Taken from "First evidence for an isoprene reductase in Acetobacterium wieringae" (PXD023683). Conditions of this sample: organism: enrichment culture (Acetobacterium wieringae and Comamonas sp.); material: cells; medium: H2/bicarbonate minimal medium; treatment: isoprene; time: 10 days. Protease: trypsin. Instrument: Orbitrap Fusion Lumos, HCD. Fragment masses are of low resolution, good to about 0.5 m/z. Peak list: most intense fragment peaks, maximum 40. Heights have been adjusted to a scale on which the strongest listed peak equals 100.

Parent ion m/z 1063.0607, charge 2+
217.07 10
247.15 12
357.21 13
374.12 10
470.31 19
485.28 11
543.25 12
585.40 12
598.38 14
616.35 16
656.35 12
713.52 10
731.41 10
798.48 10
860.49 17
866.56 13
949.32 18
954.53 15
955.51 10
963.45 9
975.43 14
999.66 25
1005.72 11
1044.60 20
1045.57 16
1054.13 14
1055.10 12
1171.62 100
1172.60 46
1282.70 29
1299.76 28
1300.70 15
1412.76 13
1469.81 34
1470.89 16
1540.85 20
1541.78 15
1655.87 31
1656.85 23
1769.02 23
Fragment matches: 616.35 (y6), 731.41 (y7), 860.49 (y8), 975.43 (y9), 1171.62 (y11), 1299.76 (y12), 1412.76 (y13), 1469.81 (y14), 1540.85 (y15), 1655.87 (y16), 1769.02 (y17), 949.32 (y18²⁺), 1005.72 (y19²⁺), 357.21 (b3), 470.31 (b4), 585.40 (b5), 656.35 (b6), 954.53 (b9), 598.38 (y6-H2O), 1282.70 (y12-NH3), 798.48 (a8), 713.52 (b7 or y7-H2O), 1054.13 (prec-H2O²⁺), 955.51 (b9 M+1), 1172.60 (y11 M+1), 1300.70 (y12 M+1), 1470.89 (y14 M+1), 1541.78 (y15 M+1), 1656.85 (y16 M+1)
Peptide: DLKIDAGLQPVDEDTVVAAR [very strong]
Elemental formula: C91H153N25O33
Explained intensity: 80%
Cleavages seen: 13 of 19
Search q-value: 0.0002
Observed mass: 2124.107 Da
Residues the ladder does not order: P10-V11, T15-R20